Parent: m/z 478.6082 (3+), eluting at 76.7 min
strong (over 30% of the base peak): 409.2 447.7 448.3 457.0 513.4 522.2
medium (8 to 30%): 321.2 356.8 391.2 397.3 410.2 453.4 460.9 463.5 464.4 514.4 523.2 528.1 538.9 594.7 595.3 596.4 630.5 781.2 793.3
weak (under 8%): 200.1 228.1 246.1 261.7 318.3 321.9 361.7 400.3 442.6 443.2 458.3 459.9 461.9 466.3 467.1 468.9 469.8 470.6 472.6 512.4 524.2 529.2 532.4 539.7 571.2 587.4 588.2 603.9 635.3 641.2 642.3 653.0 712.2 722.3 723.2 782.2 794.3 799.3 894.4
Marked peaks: a(2) = 200.1; y(2) = 246.1; b(6) 2+ = 321.2; b(7) 2+ = 356.8; y(6) 2+ = 361.7; b(8)-H2O 2+ or y(3)-H2O = 391.2; y(7) 2+ = 397.3; y(3) = 409.2; y(3) isotope = 410.2; b(9)-H2O 2+ = 447.7; b(9) 2+ = 457.0; b(10) 2+ = 513.4; y(4) = 522.2; y(4) isotope = 523.2; b(5) = 528.1; b(5) isotope = 529.2; b(11) 2+ or y(11)-H2O 2+ = 594.7; y(11) 2+ = 603.9; b(12) 2+ = 630.5; y(5) = 635.3; b(6) = 641.2; b(7) = 712.2; y(6) = 722.3; y(6) isotope = 723.2; b(8)-H2O = 781.2; b(8)-H2O isotope = 782.2; y(7) = 793.3; y(7) isotope = 794.3; b(8) = 799.3
First choice: [Carbamidomethyl]-AVSNVIASLIYAR
Conf.: weak, 60%
Close rivals: other (weak, 40%)

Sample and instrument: Experimental condition: material: liver. Protease used: trypsin. Ions fragmented via CID. Fragment m/z values are accurate only to about 0.5.